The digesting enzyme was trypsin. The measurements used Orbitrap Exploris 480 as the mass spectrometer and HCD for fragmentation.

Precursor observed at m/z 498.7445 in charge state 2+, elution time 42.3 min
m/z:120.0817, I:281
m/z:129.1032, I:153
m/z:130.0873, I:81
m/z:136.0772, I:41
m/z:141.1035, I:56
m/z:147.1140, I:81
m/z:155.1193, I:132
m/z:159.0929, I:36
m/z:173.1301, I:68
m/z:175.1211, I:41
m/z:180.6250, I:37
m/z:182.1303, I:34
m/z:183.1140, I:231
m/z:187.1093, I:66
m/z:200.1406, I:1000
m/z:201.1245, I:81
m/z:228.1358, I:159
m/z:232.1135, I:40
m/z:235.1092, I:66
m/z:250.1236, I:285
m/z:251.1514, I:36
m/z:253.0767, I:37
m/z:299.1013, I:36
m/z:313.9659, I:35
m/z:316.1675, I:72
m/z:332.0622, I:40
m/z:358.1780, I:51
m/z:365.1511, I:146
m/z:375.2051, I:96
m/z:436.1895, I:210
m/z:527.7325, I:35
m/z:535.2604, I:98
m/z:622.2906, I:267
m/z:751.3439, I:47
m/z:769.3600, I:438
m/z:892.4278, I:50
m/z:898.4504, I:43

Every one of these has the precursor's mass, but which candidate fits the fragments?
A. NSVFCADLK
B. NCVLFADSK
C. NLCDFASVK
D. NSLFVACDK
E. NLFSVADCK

NLFSVADCK, choice E. Tally of matched b and y ions: 1 for A, 1 for B, 3 for C, 4 for D and 9 for E.

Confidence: very high
Explained peaks:
- a2, 200.1406
- y7, 769.3600
- y2, 250.1236
- imm F, 120.0817
- y6, 622.2906
- y4, 436.1895
- b2, 228.1358
- y1-H2O, 129.1032
- y3, 365.1511
- y5, 535.2604
- b3, 375.2051
- y1, 147.1140
- y1-NH3, 130.0873
- internal-SV, 187.1093
- internal-FS, 235.1092
- b3-NH3, 358.1780
- y7-H2O, 751.3439
- y2-H2O, 232.1135